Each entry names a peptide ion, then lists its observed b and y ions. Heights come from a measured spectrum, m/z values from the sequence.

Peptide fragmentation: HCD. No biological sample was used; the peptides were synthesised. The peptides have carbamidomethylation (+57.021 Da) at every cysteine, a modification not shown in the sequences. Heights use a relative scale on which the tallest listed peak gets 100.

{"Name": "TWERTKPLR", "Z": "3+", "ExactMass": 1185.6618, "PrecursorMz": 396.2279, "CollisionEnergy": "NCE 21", "data": [[175.119,3,"y1"],[193.132,11,"y3(2+)"],[288.134,18,"b2"],[288.203,1,"y2"],[385.256,41,"y3"],[385.753,16,"y6(2+)"],[401.714,14,"b6(2+)"],[417.177,1,"b3"],[450.275,100,"y7(2+)"],[543.314,54,"y8(2+)"],[674.326,2,"b5"],[802.421,4,"b6"]]}

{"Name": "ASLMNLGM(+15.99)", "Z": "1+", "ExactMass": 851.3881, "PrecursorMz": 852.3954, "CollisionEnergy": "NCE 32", "data": [[159.076,10,"b2"],[166.053,44,"y1"],[223.075,100,"y2"],[272.160,58,"b3"],[336.159,54,"y3"],[450.202,38,"y4"],[517.244,74,"b5"],[581.242,7,"y5"],[630.328,51,"b6"],[687.349,7,"b7"]]}

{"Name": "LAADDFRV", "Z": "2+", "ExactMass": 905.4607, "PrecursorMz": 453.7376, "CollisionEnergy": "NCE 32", "data": [[185.128,42,"b2"],[256.166,2,"b3"],[274.187,3,"y2"],[421.256,76,"y3"],[536.283,28,"y4"],[651.310,25,"y5"],[722.347,100,"y6"],[793.384,63,"y7"]]}

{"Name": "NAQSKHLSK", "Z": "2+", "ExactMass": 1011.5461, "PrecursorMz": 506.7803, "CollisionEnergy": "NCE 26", "data": [[147.113,55,"y1"],[186.087,42,"b2"],[234.145,71,"y2"],[314.146,39,"b3"],[347.229,29,"y3"],[401.178,13,"b4"],[414.240,48,"y7(2+)"],[433.728,26,"b8(2+)"],[449.759,71,"y8(2+)"],[484.288,42,"y4"],[529.273,10,"b5"],[612.383,19,"y5"],[666.332,3,"b6"],[699.415,100,"y6"],[779.416,61,"b7"],[827.473,77,"y7"],[866.448,45,"b8"],[898.510,13,"y8"]]}

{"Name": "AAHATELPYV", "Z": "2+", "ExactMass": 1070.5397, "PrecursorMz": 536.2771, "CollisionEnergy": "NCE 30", "data": [[118.086,19,"y1"],[143.081,1,"b2"],[280.140,7,"b3"],[281.150,19,"y2"],[347.680,7,"b7(2+)"],[351.178,8,"b4"],[378.202,39,"y3"],[396.206,34,"b8(2+)"],[452.225,7,"b5"],[581.268,32,"b6"],[694.352,100,"b7"],[791.405,6,"b8"],[792.414,2,"y7"],[954.468,12,"b9"]]}

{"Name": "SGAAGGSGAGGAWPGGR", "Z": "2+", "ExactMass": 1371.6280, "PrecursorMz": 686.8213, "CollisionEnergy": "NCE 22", "data": [[145.061,2,"b2"],[175.119,2,"y1"],[216.098,15,"b3"],[232.140,2,"y2"],[287.135,16,"b4"],[289.162,5,"y3"],[344.156,8,"b5"],[386.215,100,"y4"],[401.178,6,"b6"],[488.210,10,"b7"],[515.247,2,"y12(2+)"],[543.757,9,"y13(2+)"],[545.231,4,"b8"],[572.294,23,"y5"],[579.276,22,"y14(2+)"],[614.794,8,"y15(2+)"],[616.269,15,"b9"],[643.331,8,"y6"],[673.290,6,"b10"],[700.353,14,"y7"],[730.311,3,"b11"],[757.374,40,"y8"],[801.349,14,"b12"],[828.411,11,"y9"],[885.433,27,"y10"],[972.465,14,"y11"],[987.428,36,"b13"],[1029.486,15,"y12"],[1084.481,2,"b14"],[1086.508,26,"y13"],[1157.545,3,"y14"]]}

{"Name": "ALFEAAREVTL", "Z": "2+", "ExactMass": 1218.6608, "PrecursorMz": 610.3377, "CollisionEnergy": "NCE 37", "data": [[132.102,16,"y1"],[185.128,35,"b2"],[233.150,32,"y2"],[332.197,9,"b3"],[444.732,1,"b8(2+)"],[461.239,3,"b4"],[532.277,2,"b5"],[603.314,3,"b6"],[617.362,11,"y5"],[688.399,29,"y6"],[759.436,86,"y7"],[888.457,100,"b8"],[987.526,13,"b9"],[1035.547,73,"y9"],[1088.573,6,"b10"]]}

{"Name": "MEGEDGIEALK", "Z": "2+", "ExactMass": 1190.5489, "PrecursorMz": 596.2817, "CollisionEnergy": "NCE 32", "data": [[147.113,11,"y1"],[260.197,7,"y2"],[261.090,49,"b2"],[318.112,10,"b3"],[331.234,13,"y3"],[447.154,2,"b4"],[460.277,15,"y4"],[562.181,1,"b5"],[573.361,3,"y5"],[630.382,21,"y6"],[745.409,25,"y7"],[874.452,7,"y8"],[931.473,100,"y9"],[1060.516,32,"y10"]]}

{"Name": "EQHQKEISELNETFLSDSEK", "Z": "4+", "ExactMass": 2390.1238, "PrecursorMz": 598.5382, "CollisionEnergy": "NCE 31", "data": [[147.113,11,"y1"],[258.108,5,"b2"],[276.155,5,"y2"],[339.669,5,"y6(2+)"],[363.187,21,"y3"],[390.685,1,"b6(2+)"],[395.167,7,"b3"],[413.203,7,"y7(2+)"],[447.227,3,"b7(2+)"],[478.214,18,"y4"],[523.226,5,"b4"],[528.248,2,"y9(2+)"],[555.265,18,"b9(2+)"],[565.246,100,"y5"],[585.270,2,"y10(2+)"],[611.807,12,"b10(2+)"],[651.321,10,"b5"],[668.828,18,"b11(2+)"],[678.330,89,"y6"],[706.333,3,"y12(2+)"],[733.350,16,"b12(2+)"],[780.363,4,"b6"],[783.873,10,"b13(2+)"],[825.399,60,"y7"],[857.408,3,"b14(2+)"],[893.448,7,"b7"],[926.447,16,"y8"],[1055.489,1,"y9"],[1109.522,4,"b9"],[1222.606,4,"b10"]]}

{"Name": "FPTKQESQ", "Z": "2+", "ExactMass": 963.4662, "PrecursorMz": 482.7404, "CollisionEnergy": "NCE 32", "data": [[147.076,47,"y1"],[234.108,20,"y2"],[245.128,18,"b2"],[409.206,100,"y7(2+)"],[409.706,35,"b7(2+)"],[491.210,9,"y4"],[619.305,18,"y5"],[720.352,64,"y6"],[731.372,8,"b6"],[817.405,39,"y7"],[818.404,17,"b7"]]}

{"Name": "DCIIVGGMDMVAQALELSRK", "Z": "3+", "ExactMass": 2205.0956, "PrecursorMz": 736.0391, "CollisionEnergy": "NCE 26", "data": [[276.065,44,"b2"],[389.149,46,"b3"],[390.246,1,"y3"],[502.233,24,"b4"],[503.330,2,"y4"],[601.301,6,"b5"],[623.353,2,"y11(2+)"],[632.373,2,"y5"],[658.323,2,"b6"],[680.866,2,"y12(2+)"],[745.457,2,"y6"],[746.387,3,"y13(2+)"],[774.897,17,"y14(2+)"],[803.408,98,"y15(2+)"],[816.494,2,"y7"],[852.942,100,"y16(2+)"],[909.484,85,"y17(2+)"],[944.552,2,"y8"],[966.026,27,"y18(2+)"],[1015.589,6,"y9"],[1114.658,2,"y10"]]}

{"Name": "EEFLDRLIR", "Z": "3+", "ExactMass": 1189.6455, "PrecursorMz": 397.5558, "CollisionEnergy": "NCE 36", "data": [[175.119,53,"y1"],[259.092,1,"b2"],[279.198,71,"y4(2+)"],[288.203,15,"y2"],[336.711,53,"y5(2+)"],[393.253,100,"y6(2+)"],[401.287,25,"y3"],[466.787,61,"y7(2+)"],[531.309,5,"y8(2+)"],[672.415,1,"y5"]]}